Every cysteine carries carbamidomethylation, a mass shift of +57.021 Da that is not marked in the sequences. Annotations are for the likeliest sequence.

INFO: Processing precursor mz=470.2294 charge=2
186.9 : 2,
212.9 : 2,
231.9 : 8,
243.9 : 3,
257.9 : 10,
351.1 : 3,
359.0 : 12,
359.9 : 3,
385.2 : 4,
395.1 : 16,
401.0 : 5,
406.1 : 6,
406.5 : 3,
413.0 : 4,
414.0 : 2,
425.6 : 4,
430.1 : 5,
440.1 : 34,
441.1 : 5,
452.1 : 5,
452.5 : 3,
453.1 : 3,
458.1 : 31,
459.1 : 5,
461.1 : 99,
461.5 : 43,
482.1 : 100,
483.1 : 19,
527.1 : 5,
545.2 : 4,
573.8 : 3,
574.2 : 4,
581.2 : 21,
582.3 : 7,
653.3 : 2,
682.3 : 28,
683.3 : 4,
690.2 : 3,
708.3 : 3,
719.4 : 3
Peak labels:
- y3, 395.1
- y4, 482.1
- y5, 581.2
- y6, 682.3
- y7^2+, 406.1
- b3, 257.9
- b4, 359.0
- b5, 458.1
- b6, 545.2
- b7, 708.3
- b5-H2O, 440.1
- b6-H2O, 527.1
- b7-H2O, 690.2
- a5, 430.1
- parent-H2O^2+, 461.1
- b4 M+1, 359.9
- b5-H2O M+1, 441.1
- b5 M+1, 459.1
- y4 M+1, 483.1
- y5 M+1, 582.3
- y6 M+1, 683.3
Best match: AGETVSYGR, 0.99
Modified residues: none
Chemical formula: C39H62N12O15
Precursor error: -1.6 ppm
Matched intensity: 80%
Bonds covered: 6 of 8
Precursor neutral mass: 938.444 Da

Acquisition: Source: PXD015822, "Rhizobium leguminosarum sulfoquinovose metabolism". Material from Rhizobium cf. leguminosarum was analysed. Conditions of this sample: material: whole cell lysate; treatment: sulfoquinovose. Digestion enzyme: trypsin. Spectra were recorded on LTQ Orbitrap Elite using CID fragmentation. MS2 resolution: low (0.5 m/z tolerance).